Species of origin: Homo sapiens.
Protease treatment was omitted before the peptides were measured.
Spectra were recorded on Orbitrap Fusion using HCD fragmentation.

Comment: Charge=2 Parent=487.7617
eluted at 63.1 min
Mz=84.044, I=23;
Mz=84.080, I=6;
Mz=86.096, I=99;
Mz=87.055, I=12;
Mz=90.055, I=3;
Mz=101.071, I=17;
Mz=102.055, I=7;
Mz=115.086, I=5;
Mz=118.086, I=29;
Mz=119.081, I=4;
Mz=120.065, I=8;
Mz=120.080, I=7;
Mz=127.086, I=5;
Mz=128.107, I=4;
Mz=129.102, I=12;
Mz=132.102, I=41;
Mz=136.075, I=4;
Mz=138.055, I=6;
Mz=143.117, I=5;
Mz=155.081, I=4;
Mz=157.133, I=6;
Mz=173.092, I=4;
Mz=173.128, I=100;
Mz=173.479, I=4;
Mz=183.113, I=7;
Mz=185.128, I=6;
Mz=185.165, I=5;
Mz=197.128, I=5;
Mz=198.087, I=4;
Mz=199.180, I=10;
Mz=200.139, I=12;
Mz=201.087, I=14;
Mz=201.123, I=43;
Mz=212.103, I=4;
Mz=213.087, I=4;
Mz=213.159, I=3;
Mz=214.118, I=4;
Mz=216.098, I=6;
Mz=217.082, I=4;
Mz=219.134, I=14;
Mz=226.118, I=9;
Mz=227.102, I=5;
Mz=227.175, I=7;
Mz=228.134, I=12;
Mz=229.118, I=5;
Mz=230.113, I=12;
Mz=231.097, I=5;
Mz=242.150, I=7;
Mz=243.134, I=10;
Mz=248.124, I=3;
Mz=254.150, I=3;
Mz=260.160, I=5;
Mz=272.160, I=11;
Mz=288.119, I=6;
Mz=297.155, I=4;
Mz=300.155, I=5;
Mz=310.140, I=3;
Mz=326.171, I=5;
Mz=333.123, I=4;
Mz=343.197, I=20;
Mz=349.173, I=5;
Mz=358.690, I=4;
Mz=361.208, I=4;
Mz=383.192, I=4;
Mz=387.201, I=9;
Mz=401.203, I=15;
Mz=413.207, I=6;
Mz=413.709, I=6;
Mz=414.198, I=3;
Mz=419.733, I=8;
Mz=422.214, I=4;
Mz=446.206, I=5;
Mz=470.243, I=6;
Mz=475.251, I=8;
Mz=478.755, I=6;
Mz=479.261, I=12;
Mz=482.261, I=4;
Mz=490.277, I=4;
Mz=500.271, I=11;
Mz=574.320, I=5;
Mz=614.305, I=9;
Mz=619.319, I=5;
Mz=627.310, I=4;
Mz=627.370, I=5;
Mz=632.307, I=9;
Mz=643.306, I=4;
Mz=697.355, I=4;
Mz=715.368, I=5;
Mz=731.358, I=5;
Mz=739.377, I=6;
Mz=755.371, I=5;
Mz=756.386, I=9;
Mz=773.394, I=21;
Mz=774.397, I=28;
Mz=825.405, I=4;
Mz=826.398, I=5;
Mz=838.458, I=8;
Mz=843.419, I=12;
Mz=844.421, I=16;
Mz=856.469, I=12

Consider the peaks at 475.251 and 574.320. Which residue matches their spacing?
The match is valine (V): gap 99.069, residue mass 99.068.

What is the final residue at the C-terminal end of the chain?
Residue: leucine or isoleucine (L/I).

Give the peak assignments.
{"y1 +L": 132.102, "y2 +Q": 260.160, "y3 +T": 361.208, "y4 +N": 475.251, "y5 +V": 574.320, "y7 +AE": 774.397, "b2 +SL": 201.123, "b3 +A": 272.160, "b4 +E": 401.203, "b5 +V": 500.271, "b7 +NT": 715.368, "b8 +Q": 843.419, "y2-H2O": 242.150, "y2-NH3": 243.134, "y3-H2O": 343.197, "y7-H2O": 756.386, "b2-H2O": 183.113, "b3-H2O": 254.150, "b4-H2O": 383.192, "b5-H2O": 482.261, "b7-H2O": 697.355, "b8-H2O": 825.405, "b8-NH3": 826.398, "a2": 173.128, "precursor-H2O^2": 478.755, "internal-LA-CO": 157.133, "internal-AE-CO": 173.092, "internal-LA": 185.128, "internal-NT-H2O": 198.087, "internal-AE": 201.087, "internal-TQ-H2O": 212.103, "internal-VN": 214.118, "internal-NT": 216.098, "internal-EV": 229.118, "internal-TQ": 230.113, "internal-AEV": 300.155, "internal-AEVN": 414.198, "Imm-E-H2O": 84.044, "Imm-L/I": 86.096, "Imm-N": 87.055, "Imm-Q": 101.071, "Imm-E": 102.055}

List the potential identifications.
{"SLAEVNTQL": "almost certain, 99%"}

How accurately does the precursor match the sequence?
The m/z calculates to 487.7613, so the error is +0.8 ppm.